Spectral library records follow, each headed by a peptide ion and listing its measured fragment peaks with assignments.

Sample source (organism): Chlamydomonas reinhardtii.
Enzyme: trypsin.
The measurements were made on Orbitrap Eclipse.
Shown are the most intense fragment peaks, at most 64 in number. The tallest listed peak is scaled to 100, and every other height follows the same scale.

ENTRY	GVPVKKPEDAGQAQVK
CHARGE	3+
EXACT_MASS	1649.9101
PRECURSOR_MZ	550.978
mz	height %	assignment
157.097	3	b2
169.134	5
181.515	1
197.129	2
228.171	1	y2-H2O
246.181	1	y2
257.197	2
325.224	1	int PVK
397.725	2
433.243	2
445.277	2	y4
453.318	2	int PVKK
492.944	2
498.948	100	y14+++
521.762	1	y10++
525.783	1
561.301	1
585.810	3	y11++
625.331	3
630.357	3	y6
649.857	9	y12++
674.864	2
699.391	4	y13++
701.394	3	y7
747.917	30	y14++
816.421	1	y8
1042.516	10	y10
1170.611	2	y11
Estimated probability: 99%

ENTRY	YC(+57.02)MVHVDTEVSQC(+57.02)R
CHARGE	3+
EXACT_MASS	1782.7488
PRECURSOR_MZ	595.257
mz	height %	assignment
175.119	13	y1
181.097	22
181.511	36
181.516	8
257.136	7
275.623	9	y4++
292.078	6	int C(+57.02)M
296.106	10	a2
307.074	8
324.101	30	b2
325.158	16	y5++
335.148	9	y2
338.182	10
344.150	7
346.137	6	b5++
368.175	12	int MVH
371.669	6
388.181	6
446.181	6	y3-NH3
453.184	8	b7++
455.141	7	b3
463.207	14	y3
469.222	9
503.710	8	b8++
532.902	12
540.256	12
550.240	100	y4
554.234	6
559.225	6	b9-H2O++
562.302	6
564.893	7
568.230	23	b9++
582.269	10
589.253	13	p-H2O+++
598.300	7
615.779	22	y10++
617.764	13	b10++
649.308	42	y5
665.815	10
671.296	12
690.340	11
691.268	9	b5
721.828	10	y12-H2O++
730.834	70	y12++
742.301	6
742.335	17
758.329	18
778.350	18	y6
790.336	11	b6
791.832	16
802.337	9	y13-NH3++
810.848	67	y13++
879.398	17	y7
902.367	7
905.366	7	b7
918.361	9
989.399	6
990.400	9
994.424	37	y8
1093.490	15	y9
1117.437	6	b9-H2O
1135.453	26	b9
1231.554	7
1234.521	6	b10
Estimated probability: 99%